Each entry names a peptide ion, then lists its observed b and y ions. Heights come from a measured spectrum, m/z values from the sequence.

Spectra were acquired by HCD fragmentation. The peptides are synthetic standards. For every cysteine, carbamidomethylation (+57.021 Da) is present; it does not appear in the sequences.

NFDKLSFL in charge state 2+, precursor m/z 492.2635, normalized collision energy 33
132.102 100 y1+
262.119 22 b2+
279.170 36 y2+
366.202 3 y3+
377.146 9 b3+
435.242 3 y7++
479.286 6 y4+
505.241 3 b4+
607.381 22 y5+
618.325 8 b5+
705.357 19 b6+
722.408 72 y6+
852.425 5 b7+
869.477 10 y7+

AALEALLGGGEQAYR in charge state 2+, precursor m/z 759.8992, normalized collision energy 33
143.081 2 b2+
175.119 8 y1+
256.166 12 b3+
338.182 4 y2+
385.208 14 b4+
409.219 3 y3+
456.245 22 b5+
537.278 7 y4+
569.329 16 b6+
666.321 2 y5+
682.413 2 b7+
723.342 7 y6+
780.363 23 y7+
837.385 100 y8+
950.469 51 y9+
1063.553 21 y10+
1134.590 15 y11+
1263.633 6 y12+

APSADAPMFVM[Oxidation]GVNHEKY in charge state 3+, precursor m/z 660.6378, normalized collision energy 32
169.097 61 b2+
182.081 77 y1+
256.129 29 b3+
310.176 42 y2+
327.166 7 b4+
345.664 5 y5++
395.198 9 y6++
423.709 7 y7++
439.219 18 y3+
442.193 56 b5+
497.227 20 y8++
513.230 35 b6+
546.761 17 y9++
576.278 34 y4+
610.283 12 b7+
620.295 20 y10++
685.815 9 y11++
690.321 29 y5+
734.342 100 y12++
741.324 49 b8+
769.860 29 y13++
789.389 17 y6+
827.374 13 y14++
846.410 71 y7+
862.892 15 y15++
888.392 36 b9+
906.408 30 y16++
987.460 14 b10+
993.446 59 y8+
1092.514 30 y9+
1239.583 22 y10+
1370.623 7 y11+
1467.676 20 y12+

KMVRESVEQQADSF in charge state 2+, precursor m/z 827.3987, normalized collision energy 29
166.086 10 y1+
253.118 25 y2+
260.143 2 b2+
359.211 2 b3+
368.145 7 y3+
439.182 4 y4+
480.253 4 b8++
515.312 5 b4+
544.282 20 b9++
567.241 9 y5+
608.311 46 b10++
643.830 39 b11++
695.299 6 y6+
701.343 100 b12++
731.387 6 b6+
744.859 35 b13++
824.342 2 y7+
830.455 26 b7+
959.498 36 b8+
1087.556 30 b9+
1215.615 13 b10+
1286.652 6 b11+
1295.586 2 y11+
1394.655 2 y12+
1401.679 3 b12+

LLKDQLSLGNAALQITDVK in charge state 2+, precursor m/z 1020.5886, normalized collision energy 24
246.181 57 y2+
361.208 14 y3+
462.256 43 y4+
470.297 29 b4+
575.340 29 y5+
598.356 29 b5+
703.398 29 y6+
711.440 57 b6+
798.472 29 b7+
816.483 29 y7+
887.520 29 y8+
898.002 29 b17++
907.505 43 y17++
911.556 57 b8+
958.557 14 y9+
1072.600 14 y10+
1129.621 100 y11+
1242.705 29 y12+
1329.737 71 y13+
1337.779 14 b13+
1442.821 29 y14+
1685.907 14 y16+
1794.996 14 b17+

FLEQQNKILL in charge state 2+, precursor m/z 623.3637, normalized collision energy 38
132.102 35 y1+
245.186 61 y2+
261.160 100 b2+
390.202 26 b3+
486.365 14 y4+
518.261 23 b4+
646.320 27 b5+
760.362 26 b6+
888.457 26 b7+
1001.541 44 b8+

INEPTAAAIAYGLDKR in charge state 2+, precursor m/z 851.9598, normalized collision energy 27
175.119 7 y1+
228.134 30 b2+
303.214 36 y2+
357.177 23 b3+
418.241 4 y3+
531.325 2 y4+
539.306 1 y10++
555.277 2 b5+
574.825 3 y11++
588.346 15 y5+
625.349 3 y12++
626.314 7 b6+
673.875 100 y13++
697.352 8 b7+
738.396 26 y14++
751.410 19 y6+
768.389 10 b8+
795.418 13 y15++
822.447 39 y7+
881.473 5 b9+
935.531 26 y8+
952.510 2 b10+
1006.568 33 y9+
1077.605 29 y10+
1115.573 2 b11+
1148.642 11 y11+
1249.690 8 y12+
1346.743 37 y13+
1400.706 1 b14+
1475.785 4 y14+